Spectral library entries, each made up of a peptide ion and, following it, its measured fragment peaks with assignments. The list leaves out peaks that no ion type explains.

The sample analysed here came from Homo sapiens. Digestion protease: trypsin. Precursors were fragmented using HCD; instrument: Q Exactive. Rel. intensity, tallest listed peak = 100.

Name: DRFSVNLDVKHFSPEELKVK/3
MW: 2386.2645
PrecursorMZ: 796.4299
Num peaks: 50
129.103 78 y1-H2O+
130.087 8 y1-NH3+
147.113 15 y1+
227.103 6 PE internal
228.135 4 NL internal
228.171 8 y2-H2O+
242.186 7 LK internal
246.181 24 y2+
255.109 10 b2-NH3+
257.140 10 HF-CO internal
272.136 5 b2+
285.135 18 HF internal
356.145 13 PEE internal
372.168 4 HFS internal
374.277 13 y3+
443.178 8 SPEE internal
469.231 9 PEEL internal
487.361 10 y4+
506.235 3 b4+
597.326 8 PEELK internal
607.333 38 y10++
616.405 5 y5+
647.339 78 b11-H2O++
656.345 13 b11++
671.383 7 y11++
696.399 4 PEELKV internal
719.348 14 b6+
720.917 13 y12++
729.879 25 b12++
758.086 6 y19+++
764.386 5 b13-H2O++
773.393 17 b13++
790.428 7 precursor-H2O+++
790.759 12 precursor-NH3+++
804.438 5 a7+
832.432 15 b7+
842.503 23 y7+
886.445 4 b15++
929.534 41 y8+
941.958 4 b16-H2O++
947.459 100 b8+
950.966 16 b16++
998.996 5 b17-NH3++
1007.507 23 b17++
1046.532 31 b9+
1058.579 4 y18++
1071.553 8 b18++
1076.600 44 y9+
1174.623 49 b10+
1213.659 26 y10+
Match confidence: 99%